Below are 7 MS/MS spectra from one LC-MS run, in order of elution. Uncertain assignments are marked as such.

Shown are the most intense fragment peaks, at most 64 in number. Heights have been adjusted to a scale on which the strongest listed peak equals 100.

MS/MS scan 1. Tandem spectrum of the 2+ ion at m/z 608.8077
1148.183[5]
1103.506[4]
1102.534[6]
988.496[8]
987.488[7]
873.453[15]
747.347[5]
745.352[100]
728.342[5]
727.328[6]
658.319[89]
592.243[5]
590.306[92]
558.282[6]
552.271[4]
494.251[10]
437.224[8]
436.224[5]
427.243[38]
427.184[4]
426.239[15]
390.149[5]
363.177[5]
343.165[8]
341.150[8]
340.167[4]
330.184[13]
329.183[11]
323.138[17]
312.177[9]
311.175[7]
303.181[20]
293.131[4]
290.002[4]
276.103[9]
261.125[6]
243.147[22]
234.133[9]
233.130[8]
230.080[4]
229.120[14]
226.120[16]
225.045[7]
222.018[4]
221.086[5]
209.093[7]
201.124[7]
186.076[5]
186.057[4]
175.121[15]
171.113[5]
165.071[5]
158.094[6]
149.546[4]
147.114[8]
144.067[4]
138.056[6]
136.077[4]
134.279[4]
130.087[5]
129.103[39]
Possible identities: {"IDNKSPEEQR via the M+1 peak": "99%"}
Modifications: none
Source protein: T-complex protein 1 subunit eta (A0A8R2APR7)
Protein's organism: Bombyx mori
Measured neutral mass: 1215.601 Da (M+1 peak)
Ions assigned: 158.094 = y1-NH3, 175.121 = y1, 201.124 = a2, 229.120 = b2, 230.080 = int DN, 243.147 = int NK, 303.181 = y2, 343.165 = b3, 437.224 = y7(2+), 494.251 = y8(2+), 558.282 = b5, 658.319 = y5, 745.352 = y6, 873.453 = y7, 987.488 = y8, 988.496 = y8 iso1, 1102.534 = y9

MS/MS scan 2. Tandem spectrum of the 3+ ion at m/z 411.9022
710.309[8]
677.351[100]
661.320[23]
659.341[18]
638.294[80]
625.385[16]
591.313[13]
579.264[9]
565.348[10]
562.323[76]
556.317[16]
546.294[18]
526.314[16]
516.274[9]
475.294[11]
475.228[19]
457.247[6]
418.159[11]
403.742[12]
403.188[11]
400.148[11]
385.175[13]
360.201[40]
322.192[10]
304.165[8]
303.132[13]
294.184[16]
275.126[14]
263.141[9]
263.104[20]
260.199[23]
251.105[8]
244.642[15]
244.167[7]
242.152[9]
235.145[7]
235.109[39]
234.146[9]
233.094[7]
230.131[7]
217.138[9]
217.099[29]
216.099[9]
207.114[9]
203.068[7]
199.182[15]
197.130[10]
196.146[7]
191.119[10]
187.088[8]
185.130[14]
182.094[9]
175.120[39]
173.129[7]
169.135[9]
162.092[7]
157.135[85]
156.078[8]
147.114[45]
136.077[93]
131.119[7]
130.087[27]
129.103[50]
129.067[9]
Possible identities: {"HHQILEQISK via the M+1 peak": "65%", "none of these": "35%"}
Measured neutral mass: 1232.685 Da (M+1 peak)
Ions assigned: 129.103 = y1-H2O, 130.087 = y1-NH3, 147.114 = y1, 234.146 = y2, 275.126 = b2, 385.175 = b3-H2O, 403.188 = b3, 475.294 = y4, 516.274 = b4

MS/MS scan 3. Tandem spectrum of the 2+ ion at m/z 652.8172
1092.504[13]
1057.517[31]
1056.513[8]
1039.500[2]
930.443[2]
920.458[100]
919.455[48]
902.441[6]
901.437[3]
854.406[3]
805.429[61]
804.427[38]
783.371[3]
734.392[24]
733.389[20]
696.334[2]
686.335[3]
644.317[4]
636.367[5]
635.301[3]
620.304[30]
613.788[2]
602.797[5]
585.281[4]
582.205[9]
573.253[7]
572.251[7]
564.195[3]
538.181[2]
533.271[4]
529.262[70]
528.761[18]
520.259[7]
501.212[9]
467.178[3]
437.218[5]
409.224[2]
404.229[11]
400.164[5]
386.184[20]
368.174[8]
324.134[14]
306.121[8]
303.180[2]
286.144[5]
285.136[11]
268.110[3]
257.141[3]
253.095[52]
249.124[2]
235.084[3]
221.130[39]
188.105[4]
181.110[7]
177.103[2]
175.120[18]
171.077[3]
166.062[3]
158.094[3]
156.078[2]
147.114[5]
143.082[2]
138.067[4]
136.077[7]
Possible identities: {"TFHDAISETQR": "99%"}
Modifications: none
Precursor mass error: +3.2 ppm
Source protein: Egg-specific protein (693022, Q17219)
Protein's organism: Bombyx mori
Measured neutral mass: 1303.620 Da
Ions assigned: 158.094 = y1-NH3, 175.120 = y1, 221.130 = a2, 249.124 = b2, 303.180 = y2, 324.134 = int HDA, 368.174 = b3-H2O, 386.184 = b3, 400.164 = int FHD, 404.229 = y3, 437.218 = int HDAI, 501.212 = b4, 528.761 = y9(2+), 533.271 = y4, 572.251 = b5, 620.304 = y5, 733.389 = y6, 804.427 = y7, 901.437 = y8-H2O, 919.455 = y8, 1056.513 = y9

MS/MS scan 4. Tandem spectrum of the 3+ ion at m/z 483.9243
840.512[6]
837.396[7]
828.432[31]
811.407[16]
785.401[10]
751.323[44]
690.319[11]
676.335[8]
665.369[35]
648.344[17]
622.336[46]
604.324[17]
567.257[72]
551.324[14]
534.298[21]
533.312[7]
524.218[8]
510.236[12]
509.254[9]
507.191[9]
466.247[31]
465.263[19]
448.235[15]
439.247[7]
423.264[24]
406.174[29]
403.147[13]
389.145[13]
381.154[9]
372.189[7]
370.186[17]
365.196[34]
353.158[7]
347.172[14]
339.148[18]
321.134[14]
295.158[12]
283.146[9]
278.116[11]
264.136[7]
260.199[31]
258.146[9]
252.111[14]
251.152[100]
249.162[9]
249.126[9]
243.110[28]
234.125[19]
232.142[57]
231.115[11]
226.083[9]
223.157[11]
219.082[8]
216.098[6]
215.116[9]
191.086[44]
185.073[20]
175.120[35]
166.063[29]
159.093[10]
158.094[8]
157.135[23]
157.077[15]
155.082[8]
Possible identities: {"IHNTK[Formyl]YNQYLK": "90%"}
Modifications: formylation on K5
Precursor mass error: +6.8 ppm
Measured neutral mass: 1448.751 Da
Ions assigned: 223.157 = a2, 251.152 = b2, 260.199 = y2, 353.158 = int HNT, 365.196 = b3, 372.189 = int NTK[Formyl], 406.174 = int YNQ, 423.264 = y3, 448.235 = b4-H2O, 466.247 = b4, 509.254 = int HNTK[Formyl], 533.312 = y4-H2O, 534.298 = y4-NH3, 551.324 = y4, 604.324 = b5-H2O, 622.336 = b5, 648.344 = y5-NH3, 665.369 = y5, 785.401 = b6, 811.407 = y6-NH3, 828.432 = y6

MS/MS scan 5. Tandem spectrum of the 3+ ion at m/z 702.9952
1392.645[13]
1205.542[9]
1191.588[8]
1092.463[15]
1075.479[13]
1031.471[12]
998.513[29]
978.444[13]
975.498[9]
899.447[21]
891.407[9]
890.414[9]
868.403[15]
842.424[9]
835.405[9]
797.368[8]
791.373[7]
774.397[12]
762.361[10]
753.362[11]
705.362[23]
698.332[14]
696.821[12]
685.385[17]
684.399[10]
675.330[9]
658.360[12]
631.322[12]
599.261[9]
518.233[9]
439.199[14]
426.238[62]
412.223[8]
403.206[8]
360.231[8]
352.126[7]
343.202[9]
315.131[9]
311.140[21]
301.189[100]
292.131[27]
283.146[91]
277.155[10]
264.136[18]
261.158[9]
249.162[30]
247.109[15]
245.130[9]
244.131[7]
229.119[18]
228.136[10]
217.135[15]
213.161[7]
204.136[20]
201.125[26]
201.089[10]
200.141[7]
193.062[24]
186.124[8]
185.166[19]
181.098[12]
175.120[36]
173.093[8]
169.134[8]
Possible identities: {"ADAMASHIAYPSEMLDNNR via the M+1 peak": "90%"}
Modifications: none
Measured neutral mass: 2105.964 Da (M+1 peak)
Ions assigned: 175.120 = y1, 403.206 = y3, 518.233 = y4, 631.322 = y5, 762.361 = y6, 797.368 = b8, 868.403 = b9, 891.407 = y7, 978.444 = y8, 1031.471 = b10, 1075.479 = y9

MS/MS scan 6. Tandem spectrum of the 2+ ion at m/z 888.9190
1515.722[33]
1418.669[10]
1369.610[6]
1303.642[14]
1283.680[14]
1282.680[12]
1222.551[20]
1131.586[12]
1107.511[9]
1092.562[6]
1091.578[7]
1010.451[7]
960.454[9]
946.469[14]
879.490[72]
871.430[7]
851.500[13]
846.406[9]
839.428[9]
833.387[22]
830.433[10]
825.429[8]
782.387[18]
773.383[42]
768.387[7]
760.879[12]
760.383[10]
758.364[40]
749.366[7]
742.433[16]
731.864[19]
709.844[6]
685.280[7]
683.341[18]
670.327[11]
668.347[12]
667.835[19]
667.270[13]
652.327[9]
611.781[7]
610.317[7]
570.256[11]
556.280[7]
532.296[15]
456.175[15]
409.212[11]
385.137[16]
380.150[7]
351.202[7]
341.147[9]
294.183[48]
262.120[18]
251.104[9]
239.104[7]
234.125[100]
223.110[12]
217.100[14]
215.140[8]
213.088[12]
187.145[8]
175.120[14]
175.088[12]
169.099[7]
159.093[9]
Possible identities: {"NFPDGDK[Carbamidomethyl]LYNFDFK": "75%", "none of these": "25%"}
Measured neutral mass: 1775.823 Da
Ions assigned: 234.125 = a2, 262.120 = b2, 294.183 = y2, 385.137 = int PDGD, 409.212 = y3, 556.280 = y4, 570.256 = int PDGDK[Carbamidomethyl], 652.327 = y10(2+), 670.327 = y5, 683.341 = int PDGDK[Carbamidomethyl]L, 709.844 = y11(2+), 749.366 = y12-H2O(2+), 758.364 = y12(2+), 833.387 = y6, 946.469 = y7, 1107.511 = b9, 1131.586 = y8, 1303.642 = y10, 1418.669 = y11, 1515.722 = y12

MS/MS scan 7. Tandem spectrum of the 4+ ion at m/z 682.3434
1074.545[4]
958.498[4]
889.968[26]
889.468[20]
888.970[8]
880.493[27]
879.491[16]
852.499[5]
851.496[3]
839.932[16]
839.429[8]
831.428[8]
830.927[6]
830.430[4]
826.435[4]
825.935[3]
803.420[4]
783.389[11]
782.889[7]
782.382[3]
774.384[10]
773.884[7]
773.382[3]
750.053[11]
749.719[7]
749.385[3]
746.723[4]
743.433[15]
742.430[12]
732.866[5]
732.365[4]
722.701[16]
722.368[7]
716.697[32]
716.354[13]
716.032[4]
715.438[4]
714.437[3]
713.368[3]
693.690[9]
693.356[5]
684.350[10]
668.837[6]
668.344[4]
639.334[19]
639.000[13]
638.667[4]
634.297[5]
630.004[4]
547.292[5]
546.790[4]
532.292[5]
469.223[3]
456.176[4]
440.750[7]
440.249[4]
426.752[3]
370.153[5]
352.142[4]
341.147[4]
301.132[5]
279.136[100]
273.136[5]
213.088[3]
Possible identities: {"FRVEPLHPDQDQTLVHYSVWPY": "60%", "none of these": "40%"}
Measured neutral mass: 2725.344 Da
Ions assigned: 279.136 = y2, 341.147 = int PDQ, 440.249 = b7(2+), 456.176 = int PDQD, 532.292 = b4, 714.437 = a6, 732.365 = y18(3+), 742.430 = b6, 773.382 = b13-H2O(2+), 782.382 = b13(2+), 851.496 = a7, 879.491 = b7, 1074.545 = b9-NH3

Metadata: Derived from Bombyx mori. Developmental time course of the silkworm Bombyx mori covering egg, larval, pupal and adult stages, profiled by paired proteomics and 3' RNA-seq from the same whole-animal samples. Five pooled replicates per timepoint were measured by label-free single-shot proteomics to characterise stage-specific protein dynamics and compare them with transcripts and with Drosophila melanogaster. Protease used: trypsin. For these measurements the instrument was Orbitrap Exploris 480 and fragmentation was done by HCD.